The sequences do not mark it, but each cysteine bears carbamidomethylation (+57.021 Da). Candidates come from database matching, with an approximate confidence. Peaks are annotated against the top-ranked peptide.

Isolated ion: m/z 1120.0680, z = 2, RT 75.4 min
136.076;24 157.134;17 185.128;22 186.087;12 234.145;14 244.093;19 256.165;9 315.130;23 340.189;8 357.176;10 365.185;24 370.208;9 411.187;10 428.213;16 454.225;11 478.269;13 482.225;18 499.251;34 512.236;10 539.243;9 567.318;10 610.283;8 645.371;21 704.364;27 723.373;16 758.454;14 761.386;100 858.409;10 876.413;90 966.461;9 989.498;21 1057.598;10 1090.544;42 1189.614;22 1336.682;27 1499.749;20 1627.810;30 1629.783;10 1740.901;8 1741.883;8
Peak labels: y2 +SK 234.145 | y3 +M 365.185 | y4 +I 478.269 | y6 +PE 704.364 | y7 +G 761.386 | y8 +N(+0.98) 876.413 | y9 +I 989.498 | y10 +T 1090.544 | y11 +V 1189.614 | y12 +F 1336.682 | y13 +Y 1499.749 | y15 +GA 1627.810 | y16 +I 1740.901 | b2 +AL 185.128 | b3 +A 256.165 | b4 +N 370.208 | b5 +E 499.251 | y8-H2O 858.409 | b5-NH3 482.225 | b8-NH3 723.373 | a2 157.134 | int. AN 186.087 | int. NE 244.093 | int. ANE 315.130 | int. PEI 340.189 | int. NEI 357.176 | int. LANE 428.213 | immonium Y 136.076
Possible identities:
1) ALANEIGAYFVTIN(+0.98)GPEIMSK: 99%
Modified residues: deamidation on N14
Theoretical neutral mass: 2238.1242 Da
Error: -1.2 ppm
Matched intensity: 84%
Precursor neutral mass: 2238.121 Da
Stretches of unproven order: A1-L2, G7-A8, P16-E17, S20-K21

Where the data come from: The protein sample was treated with trypsin for digestion. Spectra were recorded on Orbitrap Exploris 480 using HCD fragmentation.